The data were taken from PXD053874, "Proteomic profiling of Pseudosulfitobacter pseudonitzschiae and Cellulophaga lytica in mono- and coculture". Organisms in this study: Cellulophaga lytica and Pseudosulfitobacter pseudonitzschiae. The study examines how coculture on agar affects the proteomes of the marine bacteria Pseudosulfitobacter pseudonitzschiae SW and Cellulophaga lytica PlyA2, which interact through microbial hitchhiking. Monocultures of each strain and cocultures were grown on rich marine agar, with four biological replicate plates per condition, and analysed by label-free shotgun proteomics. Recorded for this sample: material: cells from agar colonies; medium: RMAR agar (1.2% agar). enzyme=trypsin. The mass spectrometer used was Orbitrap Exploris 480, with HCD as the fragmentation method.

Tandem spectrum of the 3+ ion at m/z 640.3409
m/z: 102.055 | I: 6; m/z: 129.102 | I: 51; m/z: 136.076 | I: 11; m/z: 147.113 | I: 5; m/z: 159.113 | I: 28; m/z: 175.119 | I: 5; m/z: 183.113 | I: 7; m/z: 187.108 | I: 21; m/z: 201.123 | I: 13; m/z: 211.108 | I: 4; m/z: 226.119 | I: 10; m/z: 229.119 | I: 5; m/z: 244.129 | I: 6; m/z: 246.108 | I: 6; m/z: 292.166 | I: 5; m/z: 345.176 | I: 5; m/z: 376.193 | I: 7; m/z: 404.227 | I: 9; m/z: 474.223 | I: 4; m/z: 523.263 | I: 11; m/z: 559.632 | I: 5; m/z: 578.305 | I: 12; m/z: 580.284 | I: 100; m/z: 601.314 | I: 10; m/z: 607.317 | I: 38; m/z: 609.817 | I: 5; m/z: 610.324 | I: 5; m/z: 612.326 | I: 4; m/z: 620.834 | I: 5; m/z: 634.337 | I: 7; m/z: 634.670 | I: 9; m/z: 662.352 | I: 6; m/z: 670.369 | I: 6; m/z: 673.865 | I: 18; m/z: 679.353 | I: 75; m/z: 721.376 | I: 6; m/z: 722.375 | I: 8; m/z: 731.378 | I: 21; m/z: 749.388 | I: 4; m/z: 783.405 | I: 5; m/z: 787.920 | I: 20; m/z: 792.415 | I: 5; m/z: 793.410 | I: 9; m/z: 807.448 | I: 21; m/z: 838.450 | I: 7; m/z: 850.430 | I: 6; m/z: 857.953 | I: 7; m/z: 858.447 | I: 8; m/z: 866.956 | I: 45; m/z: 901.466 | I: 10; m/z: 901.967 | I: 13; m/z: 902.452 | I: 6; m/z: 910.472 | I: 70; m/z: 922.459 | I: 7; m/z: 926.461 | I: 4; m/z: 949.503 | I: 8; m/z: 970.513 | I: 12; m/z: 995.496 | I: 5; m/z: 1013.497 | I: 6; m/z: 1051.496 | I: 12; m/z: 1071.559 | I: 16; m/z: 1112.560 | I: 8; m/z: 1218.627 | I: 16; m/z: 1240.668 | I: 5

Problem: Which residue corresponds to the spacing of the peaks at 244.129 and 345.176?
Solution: The residue matching the gap of 101.047 is threonine (T), residue mass 101.048.

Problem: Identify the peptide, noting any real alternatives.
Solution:
* VSGTLDKFTYKVGFSNR: almost certain

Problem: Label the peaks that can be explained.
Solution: 175.119 y1 | 376.193 y3 | 523.263 y4 | 580.284 y5 | 679.353 y6 | 807.448 y7 | 404.227 y7^2 | 970.513 y8 | 1071.559 y9 | 1218.627 y10 | 609.817 y10^2 | 673.865 y11^2 | 731.378 y12^2 | 787.920 y13^2 | 838.450 y14^2 | 866.956 y15^2 | 578.305 y15^3 | 910.472 y16^2 | 607.317 y16^3 | 187.108 b2 | 244.129 b3 | 345.176 b4 | 949.503 b9 | 1112.560 b10 | 1240.668 b11 | 620.834 b11^2 | 670.369 b12^2 | 722.375 y12-H2O^2 | 857.953 y15-H2O^2 | 858.447 y15-NH3^2 | 901.466 y16-H2O^2 | 226.119 b3-H2O | 159.113 a2 | 634.337 precursor-H2O^3 | 634.670 precursor-NH3^3 | 201.123 internal LD-CO | 229.119 internal LD | 246.108 internal SGT | 292.166 internal YK | 136.076 imm Y | 610.324 y10^2 iso1 | 901.967 y16-H2O^2 iso1